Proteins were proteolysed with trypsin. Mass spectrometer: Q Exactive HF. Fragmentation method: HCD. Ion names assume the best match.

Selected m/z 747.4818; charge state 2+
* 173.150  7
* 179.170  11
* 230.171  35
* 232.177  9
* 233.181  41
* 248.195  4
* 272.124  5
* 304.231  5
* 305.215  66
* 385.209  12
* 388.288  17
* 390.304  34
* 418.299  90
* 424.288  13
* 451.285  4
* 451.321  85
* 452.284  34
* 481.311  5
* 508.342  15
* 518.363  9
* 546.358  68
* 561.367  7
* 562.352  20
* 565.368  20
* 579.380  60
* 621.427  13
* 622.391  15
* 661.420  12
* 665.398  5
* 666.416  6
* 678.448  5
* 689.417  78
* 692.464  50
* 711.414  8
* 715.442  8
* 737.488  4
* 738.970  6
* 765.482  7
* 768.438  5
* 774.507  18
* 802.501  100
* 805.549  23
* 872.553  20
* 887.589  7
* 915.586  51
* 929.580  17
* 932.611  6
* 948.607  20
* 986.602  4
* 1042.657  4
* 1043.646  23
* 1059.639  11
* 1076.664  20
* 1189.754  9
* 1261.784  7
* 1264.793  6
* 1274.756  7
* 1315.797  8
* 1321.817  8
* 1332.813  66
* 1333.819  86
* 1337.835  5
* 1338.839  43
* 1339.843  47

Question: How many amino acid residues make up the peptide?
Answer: Number of residues: 7.

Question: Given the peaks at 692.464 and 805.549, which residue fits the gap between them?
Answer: The two peaks differ by 113.085; this matches leucine or isoleucine (L/I), residue mass 113.084.

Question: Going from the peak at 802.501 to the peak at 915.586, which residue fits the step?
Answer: Observed difference: 113.085. Matching residue: leucine or isoleucine (L/I). Residue mass: 113.084.

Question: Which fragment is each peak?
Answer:
| m/z | ion |
|---|---|
| 451.321 | y1 +K[+304.2071] |
| 579.380 | y2 +Q |
| 692.464 | y3 +I |
| 805.549 | y4 +L |
| 948.607 | y5 +E[+14.0157] |
| 1076.664 | y6 +Q |
| 418.299 | b1 +[+304.2071]-L |
| 546.358 | b2 +Q |
| 689.417 | b3 +E[+14.0157] |
| 802.501 | b4 +L |
| 915.586 | b5 +I |
| 1043.646 | b6 +Q |
| 561.367 | y2-18 |
| 562.352 | y2-17 |
| 1059.639 | y6-17 |
| 390.304 | a1 |
| 518.363 | a2 |
| 661.420 | a3 |
| 774.507 | a4 |
| 887.589 | a5 |
| 738.970 | parent-17^2 |
| 272.124 | internal QE[+14.0157] |
| 385.209 | internal QE[+14.0157]L |
| 305.215 | whole tag |

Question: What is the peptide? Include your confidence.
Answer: [+304.2071]-LQE[+14.0157]LIQK[+304.2071]
Match confidence: 90%

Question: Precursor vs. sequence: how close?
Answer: Calc. m/z 747.4810, error +1.1 ppm.

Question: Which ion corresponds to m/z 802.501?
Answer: You are looking at b4 at m/z 802.501, which corresponds to the first 4 residues (LQEL), charge 1+.